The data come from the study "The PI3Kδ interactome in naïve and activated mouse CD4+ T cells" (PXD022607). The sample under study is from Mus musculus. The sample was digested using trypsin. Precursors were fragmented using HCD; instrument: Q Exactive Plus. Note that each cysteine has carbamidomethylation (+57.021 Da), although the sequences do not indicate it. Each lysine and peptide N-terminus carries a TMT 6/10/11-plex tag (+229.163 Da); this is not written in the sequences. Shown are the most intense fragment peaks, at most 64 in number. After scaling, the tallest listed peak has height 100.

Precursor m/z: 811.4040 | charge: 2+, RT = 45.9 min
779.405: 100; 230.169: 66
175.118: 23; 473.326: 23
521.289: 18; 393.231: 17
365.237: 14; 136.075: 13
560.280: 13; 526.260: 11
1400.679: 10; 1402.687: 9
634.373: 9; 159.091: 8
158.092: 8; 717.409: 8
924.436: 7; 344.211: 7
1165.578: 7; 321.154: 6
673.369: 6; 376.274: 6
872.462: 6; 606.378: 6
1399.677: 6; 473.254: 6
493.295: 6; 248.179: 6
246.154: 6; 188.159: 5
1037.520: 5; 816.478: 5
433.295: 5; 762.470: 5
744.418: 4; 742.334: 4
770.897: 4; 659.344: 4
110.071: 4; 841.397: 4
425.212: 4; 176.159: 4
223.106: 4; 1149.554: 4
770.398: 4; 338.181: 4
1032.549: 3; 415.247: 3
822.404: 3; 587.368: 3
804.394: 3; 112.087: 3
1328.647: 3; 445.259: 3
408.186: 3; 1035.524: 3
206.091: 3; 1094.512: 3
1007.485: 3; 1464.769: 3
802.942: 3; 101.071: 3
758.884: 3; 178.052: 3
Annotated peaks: 175.118 = y1, 338.181 = y2, 425.212 = y3, 526.260 = y4, 742.334 = y6, 841.397 = y7, 393.231 = b1, 521.289 = b2, 634.373 = b3, 158.092 = y1-NH3, 321.154 = y2-NH3, 408.186 = y3-NH3, 924.436 = y8-CH4SO, 1037.520 = y9-CH4SO, 1165.578 = y10-CH4SO, 717.409 = b4-CH4SO, 816.478 = b5-CH4SO, 1032.549 = b7-CH4SO, 365.237 = a1, 493.295 = a2, 606.378 = a3, 779.405 = parent-CH4SO++, 101.071 = imm Q, 112.087 = imm R-NH3, 136.075 = imm Y, 230.169 = cleaved tag
ID: YQLM(ox)VSETSYR
Confidence: near certain, 99%
PTMs: oxidation on M4
Elemental formula: C68[13C]4H113N16[15N]O23S
Calculated mass: 1620.8020 Da
Backbone bonds with an ion: 9 of 10
Protein match: HAUS augmin-like complex subunit 3 (Haus3, Q8QZX2)
Residues: 123-133
Measured neutral mass: 1620.793 Da
Residues whose order the peaks leave open: S6-E7